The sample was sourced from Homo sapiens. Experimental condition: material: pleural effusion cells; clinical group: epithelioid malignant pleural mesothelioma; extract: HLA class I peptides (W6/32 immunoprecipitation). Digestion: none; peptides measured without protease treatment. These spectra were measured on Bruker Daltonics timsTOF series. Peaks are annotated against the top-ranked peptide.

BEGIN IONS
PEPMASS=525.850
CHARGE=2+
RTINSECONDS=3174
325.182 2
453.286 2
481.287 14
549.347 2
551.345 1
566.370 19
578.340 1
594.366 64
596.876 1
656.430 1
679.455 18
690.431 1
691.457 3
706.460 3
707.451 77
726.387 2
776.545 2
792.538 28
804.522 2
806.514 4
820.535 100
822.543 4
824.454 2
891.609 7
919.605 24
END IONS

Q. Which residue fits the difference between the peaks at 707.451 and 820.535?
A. The gap comes to 113.084. The residue that fits is leucine or isoleucine (L/I), residue mass 113.084.

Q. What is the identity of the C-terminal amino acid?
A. Leucine or isoleucine (L/I)

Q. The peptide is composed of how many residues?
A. 9 amino acid residues.

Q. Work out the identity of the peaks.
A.
mz,ion
481.287,b4
594.366,b5 +I
707.451,b6 +I
820.535,b7 +L
919.605,b8 +V
690.431,b6-NH3
453.286,a4
566.370,a5
679.455,a6
792.538,a7
891.609,a8
325.182,internal PNI
551.345,internal PNIIL

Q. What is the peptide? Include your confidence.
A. IRPNIILVL 99%